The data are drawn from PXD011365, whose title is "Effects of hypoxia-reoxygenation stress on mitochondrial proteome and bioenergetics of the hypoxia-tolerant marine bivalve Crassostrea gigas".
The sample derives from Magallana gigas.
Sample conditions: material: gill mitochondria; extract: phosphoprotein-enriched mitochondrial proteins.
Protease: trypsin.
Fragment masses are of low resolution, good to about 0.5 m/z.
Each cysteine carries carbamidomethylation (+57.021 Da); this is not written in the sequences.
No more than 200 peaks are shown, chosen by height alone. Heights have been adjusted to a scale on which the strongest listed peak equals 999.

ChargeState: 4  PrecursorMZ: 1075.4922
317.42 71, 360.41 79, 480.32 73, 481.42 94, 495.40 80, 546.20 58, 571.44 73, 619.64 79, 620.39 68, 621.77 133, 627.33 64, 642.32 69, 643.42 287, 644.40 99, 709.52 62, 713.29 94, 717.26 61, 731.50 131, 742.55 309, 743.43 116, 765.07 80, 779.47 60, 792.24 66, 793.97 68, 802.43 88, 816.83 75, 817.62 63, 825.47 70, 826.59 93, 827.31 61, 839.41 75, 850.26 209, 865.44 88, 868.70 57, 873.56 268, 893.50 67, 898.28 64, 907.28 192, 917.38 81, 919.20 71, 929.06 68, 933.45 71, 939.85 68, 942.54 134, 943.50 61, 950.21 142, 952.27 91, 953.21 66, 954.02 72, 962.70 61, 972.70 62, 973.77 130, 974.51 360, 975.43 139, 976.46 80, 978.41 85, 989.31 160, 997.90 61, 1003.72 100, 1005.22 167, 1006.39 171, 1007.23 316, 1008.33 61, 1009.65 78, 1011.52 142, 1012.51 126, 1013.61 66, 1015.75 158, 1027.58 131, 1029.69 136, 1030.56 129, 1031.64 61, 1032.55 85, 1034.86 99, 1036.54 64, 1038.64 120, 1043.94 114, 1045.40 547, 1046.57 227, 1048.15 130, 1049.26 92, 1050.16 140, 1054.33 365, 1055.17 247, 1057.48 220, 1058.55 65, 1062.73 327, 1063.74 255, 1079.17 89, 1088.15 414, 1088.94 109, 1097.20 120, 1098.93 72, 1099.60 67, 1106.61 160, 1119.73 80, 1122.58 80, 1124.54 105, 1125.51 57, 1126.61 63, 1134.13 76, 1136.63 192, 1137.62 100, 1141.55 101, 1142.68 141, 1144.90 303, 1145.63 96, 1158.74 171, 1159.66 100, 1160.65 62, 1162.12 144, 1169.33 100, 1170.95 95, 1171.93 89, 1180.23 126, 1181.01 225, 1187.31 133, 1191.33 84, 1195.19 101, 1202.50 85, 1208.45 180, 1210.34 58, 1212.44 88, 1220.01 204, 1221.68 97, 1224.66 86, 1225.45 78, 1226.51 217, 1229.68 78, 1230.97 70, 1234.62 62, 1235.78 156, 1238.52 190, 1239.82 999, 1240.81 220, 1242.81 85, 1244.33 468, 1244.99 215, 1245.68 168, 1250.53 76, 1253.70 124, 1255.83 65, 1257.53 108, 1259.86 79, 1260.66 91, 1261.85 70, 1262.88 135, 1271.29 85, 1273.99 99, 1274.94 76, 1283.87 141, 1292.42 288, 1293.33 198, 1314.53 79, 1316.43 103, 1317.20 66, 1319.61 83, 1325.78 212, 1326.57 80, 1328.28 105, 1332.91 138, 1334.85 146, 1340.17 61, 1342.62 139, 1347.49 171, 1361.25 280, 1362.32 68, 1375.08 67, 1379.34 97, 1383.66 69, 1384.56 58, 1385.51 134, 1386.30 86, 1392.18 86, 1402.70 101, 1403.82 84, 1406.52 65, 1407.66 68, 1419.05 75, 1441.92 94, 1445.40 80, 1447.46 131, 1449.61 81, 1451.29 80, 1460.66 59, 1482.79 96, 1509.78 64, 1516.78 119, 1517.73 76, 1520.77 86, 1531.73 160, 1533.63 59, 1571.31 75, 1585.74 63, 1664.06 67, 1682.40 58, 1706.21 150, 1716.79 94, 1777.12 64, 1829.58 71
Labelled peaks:
ion	m/z
y3	317.42
y4	480.32
y5	643.42
y5 13C	644.40
y6	742.55
y6 13C	743.43
y7	873.56
y8	974.51
y8 13C	975.43
b9	1011.52
y9-18	1027.58
b18(2+)	1038.64
y9	1045.40
y9 13C	1046.57
y18-18(2+)	1054.33
y18(2+)	1062.73
b19(2+)	1088.15
b20(2+)	1144.90
y10	1158.74
y10 13C	1159.66
y21(2+)	1234.62
b11	1238.52
b22(2+)	1244.33
y11	1259.86
y22(2+)	1292.42
b23(2+)	1325.78
y24(2+)	1392.18
b25(2+)	1447.46
b13	1516.78
b13 13C	1517.73
b26(2+)	1520.77
b27(2+)	1571.31
b14-18	1585.74
b15	1716.79
Peptide candidates:
1. NNM[Oxidation]TGAENYNLYDSIDDEVLQAYNEFTLATMVYYGLK 0.90
Calculated mass: 4297.9348 Da | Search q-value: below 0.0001 | Residues whose order the peaks leave open: N1-Y9, N10-L11, Y12-D13, S14-I15, D17-E18, Q21-A22, N24-E25, G35-K37